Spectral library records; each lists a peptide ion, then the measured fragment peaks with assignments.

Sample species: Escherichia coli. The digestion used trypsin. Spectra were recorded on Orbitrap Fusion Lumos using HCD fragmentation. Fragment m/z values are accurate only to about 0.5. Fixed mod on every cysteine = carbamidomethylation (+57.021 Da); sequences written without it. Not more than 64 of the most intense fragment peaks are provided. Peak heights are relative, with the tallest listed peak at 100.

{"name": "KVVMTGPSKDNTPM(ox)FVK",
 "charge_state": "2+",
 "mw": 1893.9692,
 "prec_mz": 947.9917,
 "Mz": [129.10, 130.14, 147.10, 175.07, 183.17, 200.21, 203.20, 210.31, 215.22, 228.25, 230.25, 231.14, 240.19, 245.08, 246.22, 248.23, 301.26, 309.30, 310.24, 327.21, 328.25, 358.17, 382.27, 386.26, 393.26, 410.30, 430.31, 456.34, 458.31, 463.27, 471.33, 541.37, 559.36, 573.36, 574.39, 616.38, 637.43, 657.79, 669.30, 687.37, 702.14, 720.12, 752.69, 784.57, 793.54, 801.42, 802.54, 834.61, 852.28, 883.56, 884.58, 903.62, 907.62, 915.98, 916.61, 929.56, 930.53, 1031.63, 1215.75, 1258.75, 1272.74, 1273.78, 1336.82, 1373.77],
 "intensity": [100, 15, 38, 21, 57, 14, 16, 14, 22, 16, 19, 18, 17, 22, 25, 36, 19, 34, 19, 40, 21, 16, 21, 14, 28, 16, 18, 17, 31, 14, 18, 19, 22, 64, 21, 17, 46, 15, 19, 14, 21, 15, 21, 16, 21, 15, 44, 15, 26, 39, 20, 23, 18, 46, 37, 27, 22, 14, 31, 17, 35, 21, 18, 25],
 "label": ["y1-H2O", "", "y1", "", "", "a2", "", "", "", "b2", "", "", "", "", "y2", "", "", "b3-H2O", "", "b3", "", "", "", "", "y3", "", "a4", "", "b4", "", "", "b5-H2O", "b5", "", "", "b6", "y5", "", "", "", "", "", "", "", "", "", "", "y15++", "", "", "", "", "", "", "", "", "", "", "", "b12", "", "", "y12", ""]}
P(correct): 0.99